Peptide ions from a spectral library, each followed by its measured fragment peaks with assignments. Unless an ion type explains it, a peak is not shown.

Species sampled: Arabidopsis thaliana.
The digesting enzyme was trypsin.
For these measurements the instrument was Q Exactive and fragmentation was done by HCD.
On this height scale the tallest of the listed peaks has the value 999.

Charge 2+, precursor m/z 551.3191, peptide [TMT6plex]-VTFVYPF
120.082 140 imm. F
136.077 652 imm. Y
166.089 33 y1
230.173 256 whole tag
233.129 21 int. YP-CO
245.132 28 y2-H2O
261.127 27 int. YP
263.142 997 y2
301.248 122 a1
329.243 257 b1
402.298 33 a2
412.280 46 b2-H2O
426.204 20 y3
430.292 373 b2
549.366 244 a3
559.351 134 b3-H2O
577.362 999 b3
648.438 167 a4
676.432 559 b4
811.500 56 a5
839.502 53 b5
Confidence: confident

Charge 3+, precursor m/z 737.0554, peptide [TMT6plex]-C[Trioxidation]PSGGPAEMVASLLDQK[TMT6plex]
230.173 999 whole tag
376.281 915 y1
381.170 633 b1
467.233 162 int. PSGGPA
504.344 740 y2
565.262 172 b3
604.270 292 b4-H2O
619.377 801 y3
679.304 794 b5
732.459 562 y4
847.395 323 b7
932.579 235 y6
976.454 420 b8
Confidence: fairly confident

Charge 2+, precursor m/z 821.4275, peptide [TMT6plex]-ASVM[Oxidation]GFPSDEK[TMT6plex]
230.168 501 whole tag
273.211 142 a1
301.207 156 b1
376.273 122 y1
388.239 218 b2
459.311 310 a3
487.305 145 b3
505.315 358 y2
627.367 109 b5-CH4SO
774.430 143 b6-CH4SO
789.429 999 p-CH4SO²⁺
804.422 441 y5
1008.521 106 y7
Confidence: confident

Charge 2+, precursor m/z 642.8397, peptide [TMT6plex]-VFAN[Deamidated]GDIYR
112.087 96 imm. R-NH3
120.080 347 imm. F
136.075 408 imm. Y
158.093 173 y1-NH3
175.118 774 y1
230.169 999 whole tag
301.242 232 a1
321.157 133 y2-NH3
329.237 272 b1
451.264 363 y3
476.308 95 b2
623.312 421 y5
662.363 215 b4
834.417 633 b6
947.508 92 b7
956.455 105 y8
957.447 77 y8+i
1110.563 60 b8
Confidence: confident